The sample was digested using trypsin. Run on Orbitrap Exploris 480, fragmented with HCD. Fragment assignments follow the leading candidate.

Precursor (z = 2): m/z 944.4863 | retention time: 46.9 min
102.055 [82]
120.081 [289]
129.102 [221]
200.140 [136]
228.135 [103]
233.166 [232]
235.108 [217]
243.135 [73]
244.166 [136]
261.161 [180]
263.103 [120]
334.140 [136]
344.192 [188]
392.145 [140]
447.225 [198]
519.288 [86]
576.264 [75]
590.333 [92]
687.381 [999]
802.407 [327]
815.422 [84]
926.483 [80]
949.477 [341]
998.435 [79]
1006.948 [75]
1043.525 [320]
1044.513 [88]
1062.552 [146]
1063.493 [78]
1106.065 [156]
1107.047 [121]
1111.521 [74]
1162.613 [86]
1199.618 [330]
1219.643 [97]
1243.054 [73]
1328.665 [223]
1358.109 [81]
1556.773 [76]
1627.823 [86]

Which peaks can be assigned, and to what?
- 244.166: y_2 +PK
- 815.422: y_7
- 1043.525: y_9 +VE
- 1199.618: y_11 +GV
- 1328.665: y_12 +E
- 1556.773: y_14 +DL
- 1627.823: y_15 +A
- 261.161: b_2 +IF
- 447.225: b_4 +AD
- 129.102: y_1-H2O
- 233.166: a_2
- 334.140: int(FAD)
- 102.055: imm. E
- 120.081: imm. F

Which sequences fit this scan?
IFADLEGVVEEELEAPK
Assignment confidence: 99%
Could also be: none

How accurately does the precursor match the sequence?
The m/z calculates to 944.4829, so the error is +3.6 ppm.

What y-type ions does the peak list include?
y2, y7, y9, y11, y12, y14 and y15.

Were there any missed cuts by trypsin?
There are none.

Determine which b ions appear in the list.
b2 and b4.